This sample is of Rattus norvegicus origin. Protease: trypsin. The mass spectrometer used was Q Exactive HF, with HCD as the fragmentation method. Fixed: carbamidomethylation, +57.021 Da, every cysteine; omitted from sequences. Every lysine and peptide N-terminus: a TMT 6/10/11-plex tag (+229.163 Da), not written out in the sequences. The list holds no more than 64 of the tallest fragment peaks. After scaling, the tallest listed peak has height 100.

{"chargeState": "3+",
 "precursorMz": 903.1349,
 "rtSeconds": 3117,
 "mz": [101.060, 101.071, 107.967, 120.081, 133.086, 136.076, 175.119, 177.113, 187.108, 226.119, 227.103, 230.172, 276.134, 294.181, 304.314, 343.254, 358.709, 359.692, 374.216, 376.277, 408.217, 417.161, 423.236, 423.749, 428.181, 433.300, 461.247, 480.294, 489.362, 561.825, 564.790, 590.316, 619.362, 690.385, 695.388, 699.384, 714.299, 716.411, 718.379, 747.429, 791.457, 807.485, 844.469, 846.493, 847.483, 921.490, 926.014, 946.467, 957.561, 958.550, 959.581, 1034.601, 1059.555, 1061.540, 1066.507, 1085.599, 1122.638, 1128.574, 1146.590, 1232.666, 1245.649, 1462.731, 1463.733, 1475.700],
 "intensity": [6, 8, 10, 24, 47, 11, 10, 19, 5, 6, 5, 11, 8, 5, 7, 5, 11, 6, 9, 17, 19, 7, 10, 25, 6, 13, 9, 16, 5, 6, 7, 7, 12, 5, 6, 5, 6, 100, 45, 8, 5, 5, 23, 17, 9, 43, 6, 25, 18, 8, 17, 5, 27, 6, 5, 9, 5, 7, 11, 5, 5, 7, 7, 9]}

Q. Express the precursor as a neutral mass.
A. By the relation M = (m/z − 1.00728) × 3, M is 2706.383 Da.

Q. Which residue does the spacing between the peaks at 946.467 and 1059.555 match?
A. The match is leucine or isoleucine (L/I): gap 113.088, residue mass 113.084.

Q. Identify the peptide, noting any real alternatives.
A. LSCQPMLSVDDFQLQPPVTFR
Probability: 0.99

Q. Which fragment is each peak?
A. y6 (716.411), b4 (718.379), b7 (1059.555), b6 (946.467), F immonium (120.081), y7 (844.469), y8 (957.561), y5 (619.362), whole tag (230.172), y6^2 (358.709), b8 (1146.590), y3 (423.236), y1 (175.119), y9 (1085.599), b11 (1475.700), int FQ (276.134), Q immonium (101.071), y12 isotope (1463.733), b3 (590.316), int SVDD (417.161), b8-H2O (1128.574), y12 (1462.731), int QP (226.119), b9 (1245.649), b1 (343.254), int SV (187.108), y10 (1232.666), a4 (690.385), y6-NH3 (699.384), int PPV (294.181)

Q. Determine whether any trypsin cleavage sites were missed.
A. None were missed.